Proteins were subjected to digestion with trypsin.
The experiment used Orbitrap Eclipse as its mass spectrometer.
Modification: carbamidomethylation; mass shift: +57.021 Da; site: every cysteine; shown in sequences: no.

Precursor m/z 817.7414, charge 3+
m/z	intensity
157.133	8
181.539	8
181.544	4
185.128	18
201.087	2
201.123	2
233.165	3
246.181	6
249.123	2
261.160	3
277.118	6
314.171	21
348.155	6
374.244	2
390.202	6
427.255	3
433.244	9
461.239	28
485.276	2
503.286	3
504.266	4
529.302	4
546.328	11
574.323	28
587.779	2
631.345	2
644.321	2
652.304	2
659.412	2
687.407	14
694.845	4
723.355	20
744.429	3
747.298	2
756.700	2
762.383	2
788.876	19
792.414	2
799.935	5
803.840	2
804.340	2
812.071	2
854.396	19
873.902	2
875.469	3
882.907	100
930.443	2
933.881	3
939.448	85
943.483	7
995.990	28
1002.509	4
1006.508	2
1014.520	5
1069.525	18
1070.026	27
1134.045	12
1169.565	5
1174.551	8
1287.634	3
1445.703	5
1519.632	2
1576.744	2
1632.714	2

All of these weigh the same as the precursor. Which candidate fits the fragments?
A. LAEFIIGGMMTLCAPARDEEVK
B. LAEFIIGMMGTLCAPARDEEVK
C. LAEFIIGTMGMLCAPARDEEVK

LAEFIIGMMGTLCAPARDEEVK, listed as B.

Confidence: 99%
Annotated peaks: [(882.907, "y16++"), (939.448, "y17++"), (461.239, "b4"), (574.323, "b5"), (995.990, "y18++"), (1070.026, "y19++ isotope"), (314.171, "b3"), (723.355, "y13++"), (788.876, "y14++"), (854.396, "y15++"), (185.128, "b2"), (1069.525, "y19++"), (687.407, "b6"), (1134.045, "y20++"), (546.328, "a5"), (433.244, "a4"), (157.133, "a2"), (1174.551, "y10"), (943.483, "y8"), (348.155, "int(AEF)"), (246.181, "y2"), (277.118, "int(EF)"), (390.202, "int(EFI)"), (1445.703, "y13"), (1014.520, "y9"), (1169.565, "y21++"), (504.266, "y4"), (694.845, "y12++"), (744.429, "b7"), (1287.634, "y11"), (503.286, "int(EFII)"), (261.160, "int(FI)"), (233.165, "int(FI-CO)"), (875.469, "b8"), (644.321, "y11++"), (374.244, "int(FII)"), (659.412, "a6"), (873.902, "y16-H2O++"), (930.443, "y17-H2O++"), (587.779, "y10++"), (812.071, "prec-NH3+++"), (201.087, "int(AE)"), (1576.744, "y14"), (1006.508, "b9"), (249.123, "int(EF-CO)")]